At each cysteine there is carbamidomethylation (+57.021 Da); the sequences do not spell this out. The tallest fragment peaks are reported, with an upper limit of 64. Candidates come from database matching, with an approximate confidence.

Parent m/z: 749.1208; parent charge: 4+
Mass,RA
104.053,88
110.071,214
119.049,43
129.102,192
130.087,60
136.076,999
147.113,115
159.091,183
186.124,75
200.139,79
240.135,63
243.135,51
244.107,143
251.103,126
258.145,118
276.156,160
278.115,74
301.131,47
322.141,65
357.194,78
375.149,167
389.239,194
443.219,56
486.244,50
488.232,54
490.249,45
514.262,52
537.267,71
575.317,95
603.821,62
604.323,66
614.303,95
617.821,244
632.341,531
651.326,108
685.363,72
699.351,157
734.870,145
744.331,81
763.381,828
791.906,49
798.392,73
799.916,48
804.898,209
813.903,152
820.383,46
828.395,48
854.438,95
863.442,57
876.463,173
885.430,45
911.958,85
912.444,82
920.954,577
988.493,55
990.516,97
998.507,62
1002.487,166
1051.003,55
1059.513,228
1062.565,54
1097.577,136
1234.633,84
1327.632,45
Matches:
1. GKQEAHFSLVHYAGTVDYNIMGWLEK (very high, 99%)
Elemental formula: C137H201N35O39S
Cleavages seen: 21 of 25
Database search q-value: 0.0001
From protein: Myosin-6 (Myh6, Q02566)
Position in protein: 572-597
Residues whose order the peaks leave open: G1-K2, Q3-A5, G14-T15
Explained peaks: 147.113 -> y1, 276.156 -> y2, 389.239 -> y3, 575.317 -> y4, 632.341 -> y5, 763.381 -> y6, 876.463 -> y7, 990.516 -> y8, 186.124 -> b2, 514.262 -> b5, 651.326 -> b6, 798.392 -> b7, 885.430 -> b8, 998.507 -> b9, 1097.577 -> b10, 1234.633 -> b11, 617.821 -> b11(2+), 699.351 -> b12(2+), 734.870 -> b13(2+), 490.249 -> b13(3+), 813.903 -> b15(2+), 863.442 -> b16(2+), 920.954 -> b17(2+), 614.303 -> b17(3+), 1002.487 -> b18(2+), 1059.513 -> b19(2+), 129.102 -> y1-18, 130.087 -> y1-17, 258.145 -> y2-18, 804.898 -> b15-18(2+), 854.438 -> b16-18(2+), 912.444 -> b17-17(2+), 1051.003 -> b19-17(2+), 243.135 -> LE internal, 244.107 -> GW internal, 278.115 -> YN internal, 301.131 -> HY internal, 357.194 -> GWL internal, 375.149 -> MGW internal, 488.232 -> IMGW internal, 104.053 -> imm(M), 110.071 -> imm(H), 136.076 -> imm(Y), 159.091 -> imm(W)

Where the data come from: The sample was obtained from Mus musculus. Study of the PWK/PhJ mouse as a model of diet-induced steatohepatitis with cardiac dysfunction. Male and female mice housed at thermoneutral or room temperature were fed chow or Western diet, and liver and heart tissues were profiled by label-free proteomics. Sample details: strain: PWK/PhJ; material: heart. The protease used was trypsin. Mass spectrometer Orbitrap Exploris 480, fragmentation HCD.